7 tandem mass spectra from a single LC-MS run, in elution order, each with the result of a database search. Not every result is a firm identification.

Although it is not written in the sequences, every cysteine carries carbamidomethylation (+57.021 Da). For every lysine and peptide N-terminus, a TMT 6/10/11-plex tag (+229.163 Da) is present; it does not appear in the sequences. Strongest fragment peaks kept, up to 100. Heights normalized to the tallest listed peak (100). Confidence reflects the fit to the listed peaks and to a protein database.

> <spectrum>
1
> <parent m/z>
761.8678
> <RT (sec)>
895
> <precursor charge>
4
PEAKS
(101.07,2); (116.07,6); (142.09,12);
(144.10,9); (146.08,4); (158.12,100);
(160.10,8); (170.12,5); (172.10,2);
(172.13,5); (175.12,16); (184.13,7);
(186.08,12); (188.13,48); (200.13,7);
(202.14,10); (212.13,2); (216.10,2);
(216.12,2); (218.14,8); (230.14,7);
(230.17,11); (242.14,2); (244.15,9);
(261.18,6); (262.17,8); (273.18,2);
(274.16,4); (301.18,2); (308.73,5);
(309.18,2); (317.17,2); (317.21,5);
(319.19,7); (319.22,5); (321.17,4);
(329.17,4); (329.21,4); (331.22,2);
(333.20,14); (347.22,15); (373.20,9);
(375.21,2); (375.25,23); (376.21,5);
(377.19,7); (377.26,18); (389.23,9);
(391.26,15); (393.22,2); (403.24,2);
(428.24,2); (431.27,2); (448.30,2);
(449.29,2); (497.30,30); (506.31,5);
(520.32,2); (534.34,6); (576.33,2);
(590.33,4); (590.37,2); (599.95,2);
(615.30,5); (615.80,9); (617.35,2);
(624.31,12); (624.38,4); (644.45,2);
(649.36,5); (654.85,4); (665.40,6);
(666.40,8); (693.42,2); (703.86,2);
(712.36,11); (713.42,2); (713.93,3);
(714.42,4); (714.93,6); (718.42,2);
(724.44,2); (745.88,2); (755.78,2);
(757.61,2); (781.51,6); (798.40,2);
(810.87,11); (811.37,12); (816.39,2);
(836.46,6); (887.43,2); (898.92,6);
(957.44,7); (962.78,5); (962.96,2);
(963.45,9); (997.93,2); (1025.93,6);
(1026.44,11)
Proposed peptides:
1. GKHPDGEEDGNSDQSQASEATGGRR selected as M+1 (90%)
Chemical formula: C115[13C]8H197N39[15N]2O49; Explained intensity: 28%
Ion assignments: 175.12 y1, 331.22 y2, 617.35 y6, 309.18 y6^2, 624.31 y12^2, 810.87 y16^2, 1025.93 y20^2, 644.45 b2, 781.51 b3, 391.26 b3^2, 497.30 b5^2, 590.33 b7^2, 654.85 b8^2, 712.36 b9^2, 898.92 b13^2, 962.96 b14^2, 428.24 y4-NH3, 816.39 y8-NH3, 887.43 y9-NH3, 615.30 y12-H2O^2, 615.80 y12-NH3^2, 431.27 b4-NH3^2, 216.10 internal-TGG, 101.07 imm. Q, 230.17 intact tag, 811.37 y16^2 13C, 963.45 b14^2 13C, 1026.44 y20^2 13C

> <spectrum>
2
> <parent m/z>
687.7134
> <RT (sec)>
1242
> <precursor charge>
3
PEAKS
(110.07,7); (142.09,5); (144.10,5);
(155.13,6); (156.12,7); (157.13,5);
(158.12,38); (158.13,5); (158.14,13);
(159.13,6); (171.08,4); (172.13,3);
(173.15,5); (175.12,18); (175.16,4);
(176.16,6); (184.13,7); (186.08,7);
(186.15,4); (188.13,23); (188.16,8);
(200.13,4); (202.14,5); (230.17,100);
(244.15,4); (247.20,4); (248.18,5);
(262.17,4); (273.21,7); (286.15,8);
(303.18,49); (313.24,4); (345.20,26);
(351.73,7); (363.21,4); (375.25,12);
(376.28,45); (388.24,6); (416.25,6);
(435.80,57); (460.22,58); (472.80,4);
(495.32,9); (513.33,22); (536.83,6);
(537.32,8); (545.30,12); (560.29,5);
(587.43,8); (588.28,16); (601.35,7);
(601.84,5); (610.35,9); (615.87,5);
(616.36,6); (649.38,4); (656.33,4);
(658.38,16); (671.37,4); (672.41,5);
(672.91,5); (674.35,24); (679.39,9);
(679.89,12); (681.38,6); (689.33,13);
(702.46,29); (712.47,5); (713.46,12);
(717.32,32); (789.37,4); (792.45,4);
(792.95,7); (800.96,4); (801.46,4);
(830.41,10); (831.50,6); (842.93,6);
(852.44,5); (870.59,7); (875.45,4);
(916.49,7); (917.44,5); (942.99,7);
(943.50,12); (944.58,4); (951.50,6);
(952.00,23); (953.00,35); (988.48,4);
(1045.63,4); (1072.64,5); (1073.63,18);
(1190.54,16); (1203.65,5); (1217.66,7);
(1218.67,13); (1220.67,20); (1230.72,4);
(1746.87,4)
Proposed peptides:
1. DDQEISASDKHK selected as M+1 (99%)
Chemical formula: C79[13C]12H149N20[15N]3O30; Explained intensity: 43%
Ion assignments: 376.28 y1, 513.33 y2, 870.59 y3, 435.80 y3^2, 1072.64 y5, 536.83 y5^2, 1230.72 y7, 615.87 y7^2, 672.41 y8^2, 800.96 y10^2, 345.20 b1, 460.22 b2, 588.28 b3, 717.32 b4, 830.41 b5, 917.44 b6, 988.48 b7, 1190.54 b9, 842.93 b11^2, 495.32 y2-H2O, 792.45 y10-NH3^2, 560.29 a3, 689.33 a4, 681.38 parent-H2O^3, 610.35 internal-DKH, 110.07 imm. H, 230.17 intact tag, 672.91 y8^2 13C, 792.95 y10-NH3^2 13C, 801.46 y10^2 13C

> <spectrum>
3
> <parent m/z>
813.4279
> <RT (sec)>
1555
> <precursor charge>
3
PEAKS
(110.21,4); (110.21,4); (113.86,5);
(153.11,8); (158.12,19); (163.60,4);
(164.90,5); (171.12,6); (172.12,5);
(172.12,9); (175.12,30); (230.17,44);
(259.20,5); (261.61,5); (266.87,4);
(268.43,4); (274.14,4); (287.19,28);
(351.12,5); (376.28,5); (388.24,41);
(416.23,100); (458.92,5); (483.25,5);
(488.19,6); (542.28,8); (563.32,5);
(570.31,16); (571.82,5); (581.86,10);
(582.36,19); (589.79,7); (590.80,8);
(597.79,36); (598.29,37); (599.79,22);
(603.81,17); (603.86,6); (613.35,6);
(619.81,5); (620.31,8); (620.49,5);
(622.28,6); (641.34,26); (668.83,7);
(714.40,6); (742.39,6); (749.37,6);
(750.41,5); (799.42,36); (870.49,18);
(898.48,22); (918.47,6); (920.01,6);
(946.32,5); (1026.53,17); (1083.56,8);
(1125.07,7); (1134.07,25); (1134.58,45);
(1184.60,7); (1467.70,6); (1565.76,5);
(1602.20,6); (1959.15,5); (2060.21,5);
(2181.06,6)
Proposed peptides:
1. GEPGATGVQGPP(+15.99)GP(+15.99)AGEEGKR (35%)
2. GEPGATGVQGP(+15.99)P(+15.99)GPAGEEGKR (35%)
Ion assignments (first sequence): 175.12 y1, 287.19 b1, 416.23 b2, 570.31 b4, 641.34 b5, 742.39 b6, 799.42 b7, 898.48 b8, 1026.53 b9, 1083.56 b10, 259.20 a1, 388.24 a2, 613.35 a5, 714.40 a6, 870.49 a8, 483.25 internal-PGATGV, 230.17 intact tag

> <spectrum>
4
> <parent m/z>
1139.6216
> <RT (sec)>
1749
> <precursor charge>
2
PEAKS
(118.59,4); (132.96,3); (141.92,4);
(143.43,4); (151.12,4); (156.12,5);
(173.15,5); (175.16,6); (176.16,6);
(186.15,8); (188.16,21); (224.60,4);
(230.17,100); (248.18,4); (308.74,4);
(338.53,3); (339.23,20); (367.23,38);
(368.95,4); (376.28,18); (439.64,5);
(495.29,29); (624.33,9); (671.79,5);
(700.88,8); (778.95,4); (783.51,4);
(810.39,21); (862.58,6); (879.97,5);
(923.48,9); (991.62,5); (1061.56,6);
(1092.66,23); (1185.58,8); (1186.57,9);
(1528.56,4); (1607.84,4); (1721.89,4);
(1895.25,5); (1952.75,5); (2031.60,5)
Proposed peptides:
1. HQEGEIFDTEKEK selected as M+1 (99%)
Chemical formula: C92[13C]12H164N21[15N]3O32; Explained intensity: 64%
Ion assignments: 376.28 y1, 862.58 y3, 991.62 y4, 1092.66 y5, 367.23 b1, 495.29 b2, 624.33 b3, 810.39 b5, 923.48 b6, 1185.58 b8, 339.23 a1, 230.17 intact tag

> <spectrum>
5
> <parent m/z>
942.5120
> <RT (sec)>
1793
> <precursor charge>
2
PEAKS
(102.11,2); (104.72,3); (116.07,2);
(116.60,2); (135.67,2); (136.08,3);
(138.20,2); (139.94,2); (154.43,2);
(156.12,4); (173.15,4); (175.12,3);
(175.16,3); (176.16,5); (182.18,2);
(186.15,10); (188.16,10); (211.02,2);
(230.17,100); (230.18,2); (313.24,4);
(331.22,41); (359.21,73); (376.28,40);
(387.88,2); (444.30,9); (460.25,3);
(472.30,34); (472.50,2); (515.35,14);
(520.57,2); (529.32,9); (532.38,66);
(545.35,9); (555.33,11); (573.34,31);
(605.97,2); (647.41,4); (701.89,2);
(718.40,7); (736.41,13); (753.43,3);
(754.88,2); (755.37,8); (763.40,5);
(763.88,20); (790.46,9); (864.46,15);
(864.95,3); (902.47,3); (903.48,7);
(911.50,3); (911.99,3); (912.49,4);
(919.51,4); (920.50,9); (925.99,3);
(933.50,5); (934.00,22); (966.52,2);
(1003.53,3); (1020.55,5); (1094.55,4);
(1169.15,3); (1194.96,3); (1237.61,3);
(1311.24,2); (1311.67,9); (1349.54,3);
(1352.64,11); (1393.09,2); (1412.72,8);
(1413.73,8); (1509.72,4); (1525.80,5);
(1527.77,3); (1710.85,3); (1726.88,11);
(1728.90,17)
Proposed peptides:
1. ELTYQSE(+14.02)E(+14.02)DRK (50%)
Ion assignments: 376.28 y1, 532.38 y2, 647.41 y3, 790.46 y4, 1020.55 y6, 1311.67 y8, 1412.72 y9, 1525.80 y10, 763.40 y10^2, 359.21 b1, 472.30 b2, 573.34 b3, 736.41 b4, 864.46 b5, 1094.55 b7, 1237.61 b8, 1352.64 b9, 754.88 b10^2, 515.35 y2-NH3, 1003.53 y6-NH3, 555.33 b3-H2O, 718.40 b4-H2O, 331.22 a1, 444.30 a2, 545.35 a3, 934.00 parent-NH3^2, 136.08 imm. Y, 230.17 intact tag, 1413.73 y9 13C

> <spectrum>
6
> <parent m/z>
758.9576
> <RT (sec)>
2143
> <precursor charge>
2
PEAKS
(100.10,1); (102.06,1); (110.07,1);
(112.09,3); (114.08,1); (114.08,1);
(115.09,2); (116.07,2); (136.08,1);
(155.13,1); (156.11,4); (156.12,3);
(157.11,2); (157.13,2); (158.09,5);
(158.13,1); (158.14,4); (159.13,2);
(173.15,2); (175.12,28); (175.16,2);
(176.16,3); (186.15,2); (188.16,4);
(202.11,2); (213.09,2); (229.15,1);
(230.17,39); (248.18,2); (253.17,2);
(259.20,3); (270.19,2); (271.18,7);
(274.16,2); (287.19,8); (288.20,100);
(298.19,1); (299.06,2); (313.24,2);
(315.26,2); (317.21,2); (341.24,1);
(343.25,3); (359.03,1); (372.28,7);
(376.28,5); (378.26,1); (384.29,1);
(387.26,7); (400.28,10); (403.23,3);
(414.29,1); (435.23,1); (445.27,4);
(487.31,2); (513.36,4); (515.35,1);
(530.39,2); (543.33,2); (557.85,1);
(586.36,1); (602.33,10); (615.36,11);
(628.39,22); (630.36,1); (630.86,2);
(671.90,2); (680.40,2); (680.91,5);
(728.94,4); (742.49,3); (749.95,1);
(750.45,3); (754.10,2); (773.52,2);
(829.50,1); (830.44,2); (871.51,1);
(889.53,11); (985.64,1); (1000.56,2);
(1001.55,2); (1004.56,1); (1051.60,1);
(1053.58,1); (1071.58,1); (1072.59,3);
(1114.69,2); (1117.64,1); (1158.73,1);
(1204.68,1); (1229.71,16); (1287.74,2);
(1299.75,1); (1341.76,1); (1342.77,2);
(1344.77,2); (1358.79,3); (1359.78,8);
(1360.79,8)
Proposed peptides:
1. GIIDKEDLR (99%)
Chemical formula: C61[13C]8H119N15[15N]2O20; Error: -1.3 ppm; Explained intensity: 68%
Ion assignments: 175.12 y1, 288.20 y2, 403.23 y3, 889.53 y5, 445.27 y5^2, 1004.56 y6, 1117.64 y7, 287.19 b1, 400.28 b2, 513.36 b3, 628.39 b4, 985.64 b5, 1114.69 b6, 557.85 b6^2, 1229.71 b7, 615.36 b7^2, 671.90 b8^2, 157.11 y1-H2O, 158.09 y1-NH3, 270.19 y2-H2O, 271.18 y2-NH3, 871.51 y5-H2O, 259.20 a1, 372.28 a2, 749.95 parent-H2O^2, 750.45 parent-NH3^2, 487.31 internal-KE, 602.33 internal-DKE, 102.06 imm. E, 112.09 imm. R-NH3, 230.17 intact tag

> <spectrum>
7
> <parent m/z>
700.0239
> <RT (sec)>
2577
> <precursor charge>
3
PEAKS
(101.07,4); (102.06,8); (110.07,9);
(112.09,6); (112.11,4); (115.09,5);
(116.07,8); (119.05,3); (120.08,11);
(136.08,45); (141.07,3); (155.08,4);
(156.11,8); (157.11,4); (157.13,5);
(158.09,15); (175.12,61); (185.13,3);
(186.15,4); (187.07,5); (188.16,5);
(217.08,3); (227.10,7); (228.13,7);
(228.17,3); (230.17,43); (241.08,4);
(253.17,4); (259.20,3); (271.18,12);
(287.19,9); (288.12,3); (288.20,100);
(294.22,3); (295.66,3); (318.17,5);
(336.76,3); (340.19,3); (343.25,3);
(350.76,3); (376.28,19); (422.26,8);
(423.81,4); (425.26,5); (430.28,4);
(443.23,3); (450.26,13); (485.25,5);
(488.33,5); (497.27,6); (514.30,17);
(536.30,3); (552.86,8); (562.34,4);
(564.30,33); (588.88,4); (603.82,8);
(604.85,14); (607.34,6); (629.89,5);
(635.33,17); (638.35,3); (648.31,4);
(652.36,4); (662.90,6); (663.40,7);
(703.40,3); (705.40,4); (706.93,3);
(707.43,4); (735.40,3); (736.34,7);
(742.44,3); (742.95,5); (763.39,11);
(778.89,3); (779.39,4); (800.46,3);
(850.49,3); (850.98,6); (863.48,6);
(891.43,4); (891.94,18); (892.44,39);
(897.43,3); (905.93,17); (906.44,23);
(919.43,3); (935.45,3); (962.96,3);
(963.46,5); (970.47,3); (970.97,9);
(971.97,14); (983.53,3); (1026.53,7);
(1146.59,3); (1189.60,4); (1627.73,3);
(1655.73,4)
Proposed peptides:
1. GYNAQEYYD(-18.01)RIPELR (90%)
Chemical formula: C92[13C]4H141N24[15N]O28; Error: +0.8 ppm; Explained intensity: 62%
Ion assignments: 175.12 y1, 288.20 y2, 514.30 y4, 603.82 y9^2, 906.44 y14^2, 287.19 b1, 450.26 b2, 564.30 b3, 635.33 b4, 763.39 b5, 892.44 b6, 736.34 b10^2, 905.93 b13^2, 157.11 y1-H2O, 158.09 y1-NH3, 271.18 y2-NH3, 497.27 y4-NH3, 863.48 y7-NH3, 1026.53 y8-NH3, 1189.60 y9-NH3, 897.43 b13-NH3^2, 259.20 a1, 422.26 a2, 536.30 a3, 607.34 a4, 735.40 a5, 227.10 internal-PE, 340.19 internal-IPE, 101.07 imm. Q, 102.06 imm. E, 112.09 imm. R-NH3, 136.08 imm. Y, 230.17 intact tag

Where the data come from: Biological source: Mus musculus. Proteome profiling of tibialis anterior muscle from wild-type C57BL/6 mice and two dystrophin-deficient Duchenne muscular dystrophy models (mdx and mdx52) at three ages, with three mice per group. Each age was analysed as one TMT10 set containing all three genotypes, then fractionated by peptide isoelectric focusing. Sample conditions: strain: C57BL/6 background; material: tibialis anterior muscle; health: mixed: healthy and Duchenne muscular dystrophy models; multiplexed genotypes: wild type, mdx, mdx52 (3 mice each); fraction: IEF fraction 58. The digestion used trypsin. Acquisition details: instrument Q Exactive, fragmentation HCD.